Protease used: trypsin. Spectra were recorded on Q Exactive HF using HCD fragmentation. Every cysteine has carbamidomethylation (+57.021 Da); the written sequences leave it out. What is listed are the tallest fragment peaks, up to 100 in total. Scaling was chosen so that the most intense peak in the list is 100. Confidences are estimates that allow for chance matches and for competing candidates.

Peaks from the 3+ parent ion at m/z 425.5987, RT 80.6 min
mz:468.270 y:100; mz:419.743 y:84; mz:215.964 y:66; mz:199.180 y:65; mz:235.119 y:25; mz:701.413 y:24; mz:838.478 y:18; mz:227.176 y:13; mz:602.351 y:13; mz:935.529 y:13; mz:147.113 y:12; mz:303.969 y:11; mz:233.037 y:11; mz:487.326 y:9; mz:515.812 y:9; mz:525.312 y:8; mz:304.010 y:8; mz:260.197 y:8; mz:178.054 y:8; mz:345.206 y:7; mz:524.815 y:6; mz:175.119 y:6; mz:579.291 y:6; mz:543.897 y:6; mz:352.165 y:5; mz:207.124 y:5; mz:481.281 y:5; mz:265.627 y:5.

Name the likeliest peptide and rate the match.
LILPHVDVQLK - 0.99

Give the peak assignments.
147.11 (y1); 199.18 (a2); 207.12 (PH-CO internal); 227.18 (b2); 235.12 (PH internal); 260.20 (y2); 352.17 (HVD internal); 419.74 (y7^2+); 468.27 (y8^2+); 487.33 (y4); 515.81 (y9-H2O^2+); 524.82 (y9^2+); 602.35 (y5); 701.41 (y6); 838.48 (y7); 935.53 (y8)